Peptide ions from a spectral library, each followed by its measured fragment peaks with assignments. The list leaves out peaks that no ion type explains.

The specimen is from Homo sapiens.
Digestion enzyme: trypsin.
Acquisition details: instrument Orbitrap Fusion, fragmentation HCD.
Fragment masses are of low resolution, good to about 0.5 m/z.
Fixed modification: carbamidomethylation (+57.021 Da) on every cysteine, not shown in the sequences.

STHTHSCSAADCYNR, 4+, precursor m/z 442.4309
110.17 15 Imm-H
136.11 73 Imm-Y
161.11 10 a2
175.17 28 y1
272.18 41 y2-17
289.23 100 y2
326.34 19 b6(2+) or b3
406.35 27 b7(2+)
427.33 17 b4
435.49 26 y7(2+)
449.81 48 b8(2+)
452.23 93 y3
453.27 31 y3 13C
476.38 54 b9-18(2+)
485.41 46 b9(2+)
520.91 26 b10(2+)
564.33 11 b5
578.30 20 b11(2+)
612.34 28 y4
651.32 13 b6
727.28 12 y5
Assignment confidence: confident, 99%